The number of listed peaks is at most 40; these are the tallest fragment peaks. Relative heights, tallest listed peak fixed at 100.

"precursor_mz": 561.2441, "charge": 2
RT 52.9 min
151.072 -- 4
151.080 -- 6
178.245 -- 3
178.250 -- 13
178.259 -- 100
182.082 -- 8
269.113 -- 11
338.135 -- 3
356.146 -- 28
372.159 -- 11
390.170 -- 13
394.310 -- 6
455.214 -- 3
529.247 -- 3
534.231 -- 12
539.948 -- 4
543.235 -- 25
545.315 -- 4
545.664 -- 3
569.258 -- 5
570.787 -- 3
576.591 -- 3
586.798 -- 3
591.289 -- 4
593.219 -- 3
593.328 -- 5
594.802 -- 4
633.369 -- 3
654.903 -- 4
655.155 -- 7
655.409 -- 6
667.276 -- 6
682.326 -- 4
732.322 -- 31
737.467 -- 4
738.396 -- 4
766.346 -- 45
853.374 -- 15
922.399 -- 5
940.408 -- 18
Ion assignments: 182.08 = y1; 269.11 = y2; 338.14 = y3-H2O; 356.15 = y3; 372.16 = b3-H2O; 390.17 = b3; 455.21 = y4; 529.25 = prec-CH4SO²⁺; 569.26 = y6; 667.28 = b6; 732.32 = y7; 766.35 = b7; 853.37 = b8; 922.40 = b9-H2O; 940.41 = b9
Match: ELM[+15.9949]YGGVSSY, 0.99
PTMs: oxidation on M3
Monoisotopic mass: 1120.4747 Da
Precursor mass error: -0.9 ppm
Bond coverage: 6 of 9
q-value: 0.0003
Protein: Partitioning defective 3 homolog (PARD3, Q8TEW0)
Location: 1095-1104
Taxon: Homo sapiens
Observed mass: 1120.474 Da
Order taken from the database: E1-M3

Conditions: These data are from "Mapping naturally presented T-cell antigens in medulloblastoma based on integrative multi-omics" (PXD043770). Taxon: Homo sapiens. Conditions of this sample: material: brain tumor tissue; clinical group: medulloblastoma; extract: HLA class I immunoprecipitation (W6/32). No protease digestion was performed before the peptides were measured. Run on Orbitrap Fusion Lumos, fragmented with CID.